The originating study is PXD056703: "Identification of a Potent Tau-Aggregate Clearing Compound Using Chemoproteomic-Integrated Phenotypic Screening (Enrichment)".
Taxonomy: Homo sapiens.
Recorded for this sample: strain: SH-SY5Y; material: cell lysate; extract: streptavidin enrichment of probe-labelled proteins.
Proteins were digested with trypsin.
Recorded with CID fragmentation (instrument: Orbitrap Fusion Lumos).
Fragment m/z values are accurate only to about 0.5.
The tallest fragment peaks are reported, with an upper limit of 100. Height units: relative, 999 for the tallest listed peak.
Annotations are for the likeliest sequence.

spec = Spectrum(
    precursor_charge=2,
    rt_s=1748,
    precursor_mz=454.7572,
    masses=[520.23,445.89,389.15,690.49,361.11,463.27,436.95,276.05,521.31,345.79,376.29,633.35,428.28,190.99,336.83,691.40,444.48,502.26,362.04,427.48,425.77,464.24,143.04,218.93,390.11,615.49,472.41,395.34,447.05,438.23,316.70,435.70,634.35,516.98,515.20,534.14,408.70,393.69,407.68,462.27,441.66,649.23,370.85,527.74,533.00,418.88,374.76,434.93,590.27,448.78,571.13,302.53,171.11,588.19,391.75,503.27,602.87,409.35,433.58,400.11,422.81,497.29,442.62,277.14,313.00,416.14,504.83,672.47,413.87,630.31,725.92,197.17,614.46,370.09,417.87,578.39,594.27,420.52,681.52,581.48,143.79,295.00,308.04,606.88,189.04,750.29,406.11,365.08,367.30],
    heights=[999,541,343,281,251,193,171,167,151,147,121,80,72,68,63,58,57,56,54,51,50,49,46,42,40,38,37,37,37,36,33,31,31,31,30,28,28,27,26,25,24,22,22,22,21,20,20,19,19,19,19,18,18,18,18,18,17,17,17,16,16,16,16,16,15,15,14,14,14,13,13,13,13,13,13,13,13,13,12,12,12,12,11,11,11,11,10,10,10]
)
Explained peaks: 376.29 (y1) | 463.27 (y2) | 520.23 (y3) | 633.35 (y4) | 276.05 (b3) | 389.15 (b4) | 502.26 (y3-18) | 515.20 (b6-18) | 361.11 (a4 or y5^2) | 445.89 (precursor-18^2) | 390.11 (b4 M+1) | 464.24 (y2 M+1) | 521.31 (y3 M+1) | 634.35 (y4 M+1)
Ranked matches: {"MGSLGSK(+229.16)": 0.95}
PTMs: a TMT 6/10/11-plex tag on K7
Molecular formula: C35[13C]4H70N9[15N]O12S
Calculated mass: 907.5000 Da
Share of listed intensity explained: 57%
Backbone bonds with an ion: 4 of 6
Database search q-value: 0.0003
Protein match: ADP-ribosylation factor-like protein 14 (ARL14, Q8N4G2)
Protein positions: 1-7
Stretches of unproven order: M1-S3